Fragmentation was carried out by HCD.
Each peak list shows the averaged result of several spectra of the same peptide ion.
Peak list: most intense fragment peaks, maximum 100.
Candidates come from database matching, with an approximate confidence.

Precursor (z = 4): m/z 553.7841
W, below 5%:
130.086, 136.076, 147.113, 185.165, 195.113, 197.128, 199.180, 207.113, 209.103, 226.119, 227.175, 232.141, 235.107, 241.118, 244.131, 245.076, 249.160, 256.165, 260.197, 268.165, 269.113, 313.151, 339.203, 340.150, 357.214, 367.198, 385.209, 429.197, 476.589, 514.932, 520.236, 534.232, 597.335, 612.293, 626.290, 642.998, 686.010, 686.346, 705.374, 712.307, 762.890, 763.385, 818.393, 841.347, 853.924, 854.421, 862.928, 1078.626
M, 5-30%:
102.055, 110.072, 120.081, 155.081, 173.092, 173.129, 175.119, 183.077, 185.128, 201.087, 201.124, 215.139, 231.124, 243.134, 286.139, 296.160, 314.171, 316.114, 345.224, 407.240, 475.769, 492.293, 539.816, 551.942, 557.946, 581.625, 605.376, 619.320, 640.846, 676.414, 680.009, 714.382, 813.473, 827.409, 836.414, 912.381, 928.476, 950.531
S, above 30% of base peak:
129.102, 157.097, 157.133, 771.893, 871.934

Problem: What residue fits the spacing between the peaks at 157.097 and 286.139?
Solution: Gap of 129.042 observed, consistent with residue mass 129.043 for glutamate (E).

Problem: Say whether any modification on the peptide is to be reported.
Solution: Yes: carbamylation on the N-terminus.

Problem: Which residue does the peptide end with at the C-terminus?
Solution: Arginine (R).

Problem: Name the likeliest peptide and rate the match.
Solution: [Carbamyl]-IEALAEDFSDKHHALFLGR
Certainty: 99%

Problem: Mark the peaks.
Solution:
175.12: y1
232.14: y2
345.22: y3
492.29: y4
605.38: y5
676.41: y6
813.47: y7
407.24: y7 2+
950.53: y8
475.77: y8 2+
1078.63: y9
539.82: y9 2+
597.34: y10 2+
640.85: y11 2+
714.38: y12 2+
476.59: y12 3+
771.89: y13 2+
514.93: y13 3+
836.41: y14 2+
557.95: y14 3+
871.93: y15 2+
581.63: y15 3+
928.48: y16 2+
619.32: y16 3+
643.00: y17 3+
686.01: y18 3+
157.10: b1
286.14: b2
680.01: b18 3+
705.37: y12-H2O 2+
762.89: y13-H2O 2+
763.39: y13-NH3 2+
827.41: y14-H2O 2+
862.93: y15-H2O 2+
129.10: a1
157.13: int(AL-CO)
173.09: int(EA-CO)
183.08: int(EA-H2O)
185.13: int(AL)
201.09: int(EA)
207.11: int(FS-CO)
209.10: int(HA)
235.11: int(FS)
244.13: int(DK)
245.08: int(ED)
256.17: int(ALA)
296.16: int(EAL-H2O)
314.17: int(EAL)
316.11: int(AED)
385.21: int(EALA)
429.20: int(LAED)
102.06: Imm-E
110.07: Imm-H
120.08: Imm-F
686.35: y18 3+ iso1

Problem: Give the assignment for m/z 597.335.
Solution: For m/z 597.335, the assignment is y10 2+: the last 10 residues (DKHHALFLGR), charge 2+.